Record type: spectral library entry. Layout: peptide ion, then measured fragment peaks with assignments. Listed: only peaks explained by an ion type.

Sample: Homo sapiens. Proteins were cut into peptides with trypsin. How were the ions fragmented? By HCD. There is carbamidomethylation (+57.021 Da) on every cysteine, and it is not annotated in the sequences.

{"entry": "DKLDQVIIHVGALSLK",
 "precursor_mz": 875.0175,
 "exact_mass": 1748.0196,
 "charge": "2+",
 "data": [[101.072,16,"immonium Q"],[110.072,21,"immonium H"],[129.103,76,"y1-H2O"],[130.087,18,"y1-NH3"],[147.113,39,"y1"],[157.134,45,"internal AL-CO"],[173.129,11,"internal LS-CO"],[185.129,37,"internal AL"],[201.124,13,"internal LS"],[226.119,39,"b2-H2O"],[228.135,11,"internal QV"],[242.150,21,"internal GAL"],[244.093,10,"internal DQ"],[244.129,37,"b2"],[260.197,21,"y2"],[339.203,33,"b3-H2O"],[343.162,16,"internal DQV"],[347.229,39,"y3"],[357.177,14,"internal LDQ"],[357.214,38,"b3"],[454.229,20,"b4-H2O"],[456.246,20,"internal LDQV"],[460.314,16,"y4"],[472.240,55,"b4"],[531.350,11,"y5"],[583.271,12,"b5-NH3"],[588.372,61,"y6"],[600.300,14,"b5"],[645.362,18,"b12 2+"],[671.374,14,"a6"],[682.344,10,"b6-NH3"],[687.439,31,"y7"],[696.915,12,"y13 2+"],[699.368,41,"b6"],[701.906,10,"b13 2+"],[736.419,17,"b14-H2O 2+"],[736.920,21,"b14-H2O 2+ iso1"],[745.421,19,"b14 2+"],[753.456,36,"y14 2+"],[792.961,10,"b15-H2O 2+"],[812.451,30,"b7"],[817.507,23,"y15 2+"],[824.499,91,"y8"],[866.014,16,"precursor-H2O 2+"],[866.512,33,"precursor-NH3 2+"],[925.536,25,"b8"],[937.584,74,"y9"],[1050.667,100,"y10"],[1062.597,16,"b9"],[1149.738,47,"y11"],[1161.663,18,"b10"],[1277.795,24,"y12"],[1392.822,43,"y13"],[1402.805,11,"b13"],[1505.902,12,"y14"]]}
Reliability: confident

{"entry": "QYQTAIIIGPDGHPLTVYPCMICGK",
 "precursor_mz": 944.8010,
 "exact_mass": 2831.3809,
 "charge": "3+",
 "data": [[101.071,32,"a1"],[110.072,26,"immonium H"],[129.103,57,"y1-H2O"],[130.086,19,"y1-NH3"],[136.076,37,"immonium Y"],[147.113,27,"y1"],[173.129,8,"internal TV-CO"],[201.124,26,"internal TV"],[204.135,29,"y2"],[212.104,18,"internal QT-H2O"],[230.113,8,"internal QT"],[264.135,62,"a2"],[274.119,30,"b2-H2O"],[275.103,21,"b2-NH3"],[283.141,7,"internal QTA-H2O"],[286.177,10,"internal TAI"],[292.130,47,"b2"],[301.151,10,"internal QTA"],[364.166,78,"y3"],[389.132,8,"internal PCM"],[399.261,9,"internal TAII"],[402.179,23,"b3-H2O"],[403.161,37,"b3-NH3"],[420.188,30,"b3"],[477.251,19,"y4"],[503.225,7,"b4-H2O"],[504.209,34,"b4-NH3"],[574.263,19,"b5-H2O"],[575.246,58,"b5-NH3"],[592.274,19,"b5"],[687.349,18,"b6-H2O"],[688.334,27,"b6-NH3"],[688.850,8,"b13-H2O 2+"],[689.351,10,"b13-NH3 2+"],[705.357,10,"b6"],[800.428,18,"b7-H2O"],[865.371,85,"y7"],[913.514,8,"b8-H2O"],[922.930,24,"y16 2+"],[938.796,29,"precursor-H2O 3+"],[951.439,91,"y17 2+"],[975.519,9,"b18-H2O 2+"],[1007.983,60,"y18 2+"],[1028.435,51,"y8"],[1064.525,71,"y19 2+"],[1121.063,32,"y20 2+"],[1121.570,56,"y20 2+ iso1"],[1127.512,7,"y9"],[1156.584,20,"y21 2+"],[1207.106,8,"y22 2+"],[1207.607,19,"y22 2+ iso1"],[1228.556,20,"y10"],[1341.637,9,"y11"],[1438.691,100,"y12"]]}
Reliability: confident